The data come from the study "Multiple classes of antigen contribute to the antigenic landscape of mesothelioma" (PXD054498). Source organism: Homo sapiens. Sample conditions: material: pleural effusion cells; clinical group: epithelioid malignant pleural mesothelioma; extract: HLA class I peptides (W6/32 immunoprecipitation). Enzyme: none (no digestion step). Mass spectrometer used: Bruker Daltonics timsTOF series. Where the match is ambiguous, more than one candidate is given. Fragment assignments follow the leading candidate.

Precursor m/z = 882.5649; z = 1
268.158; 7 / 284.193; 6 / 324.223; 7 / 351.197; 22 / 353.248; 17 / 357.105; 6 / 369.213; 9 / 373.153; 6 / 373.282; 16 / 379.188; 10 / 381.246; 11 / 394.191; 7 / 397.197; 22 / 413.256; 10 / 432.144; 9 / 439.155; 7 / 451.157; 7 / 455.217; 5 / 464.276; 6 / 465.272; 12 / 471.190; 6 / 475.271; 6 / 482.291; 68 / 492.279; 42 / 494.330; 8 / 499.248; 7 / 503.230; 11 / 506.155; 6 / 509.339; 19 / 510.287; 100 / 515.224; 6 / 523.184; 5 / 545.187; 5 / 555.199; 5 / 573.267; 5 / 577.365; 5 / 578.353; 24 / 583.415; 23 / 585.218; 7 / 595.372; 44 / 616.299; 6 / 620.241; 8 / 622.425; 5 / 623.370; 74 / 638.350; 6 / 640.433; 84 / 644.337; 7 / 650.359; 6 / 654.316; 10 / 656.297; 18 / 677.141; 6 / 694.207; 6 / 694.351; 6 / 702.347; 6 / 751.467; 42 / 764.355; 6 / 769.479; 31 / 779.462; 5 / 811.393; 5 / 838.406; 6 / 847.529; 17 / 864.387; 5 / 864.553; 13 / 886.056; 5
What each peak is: 324.223 is int PII, 373.282 is y3, 379.188 is b4-18, 381.246 is int GPII, 482.291 is a5, 492.279 is b5-18, 510.287 is b5, 583.415 is y5, 595.372 is a6, 623.370 is b6, 640.433 is y6, 751.467 is b7, 769.479 is y7, 864.553 is precursor-18
Peptide call: IEGPIIKL - high
Mods: none
Theoretical neutral mass: 881.5586 Da
Bond coverage: 6 of 7
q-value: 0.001
From protein: Structural maintenance of chromosomes flexible hinge domain-containing protein 1 (SMCHD1, A6NHR9)
Location: 1352-1359
Precursor neutral mass: 881.558 Da
Residues whose order the peaks leave open: P4-I5